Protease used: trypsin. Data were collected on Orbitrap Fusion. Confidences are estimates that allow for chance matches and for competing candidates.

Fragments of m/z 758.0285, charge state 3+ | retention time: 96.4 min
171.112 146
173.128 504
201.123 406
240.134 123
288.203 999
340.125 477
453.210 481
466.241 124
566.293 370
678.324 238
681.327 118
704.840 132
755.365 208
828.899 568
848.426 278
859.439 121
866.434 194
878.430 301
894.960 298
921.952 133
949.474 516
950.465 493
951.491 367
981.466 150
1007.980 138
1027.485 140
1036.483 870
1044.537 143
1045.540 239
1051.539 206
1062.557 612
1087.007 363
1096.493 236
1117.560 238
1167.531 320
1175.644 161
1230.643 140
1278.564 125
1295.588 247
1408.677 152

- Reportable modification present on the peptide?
  No modification to report.

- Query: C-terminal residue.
  It is arginine (R).

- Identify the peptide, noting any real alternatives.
  VTGDGSVFTLQADDGKDYDIR
How sure: very high

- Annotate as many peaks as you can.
  173.13 = a2 | 201.12 = b2 | 240.13 = b3-18 | 288.20 = y2 | 566.29 = y4 | 681.33 = y5 | 704.84 = y12(2+) | 755.37 = y13(2+) | 828.90 = y14(2+) | 848.43 = y7-18 | 866.43 = y7 | 878.43 = y15(2+) | 921.95 = y16(2+) | 950.47 = y17(2+) | 981.47 = y8 | 1007.98 = y18(2+) | 1027.49 = y19-18(2+) | 1036.48 = y19(2+) | 1087.01 = y20(2+) | 1096.49 = y9 | 1167.53 = y10 | 1278.56 = y11-17 | 1295.59 = y11 | 1408.68 = y12

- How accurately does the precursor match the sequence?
  From the calculated m/z, 758.0291, an error of -0.8 ppm follows.

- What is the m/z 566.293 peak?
  Assignment for m/z 566.293: y4, i.e. the last 4 residues (YDIR), charge 1+.

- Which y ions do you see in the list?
  y2, y4, y5, y7, y8, y9, y10, y11, y12, y13, y14, y15, y16, y17, y18, y19 and y20.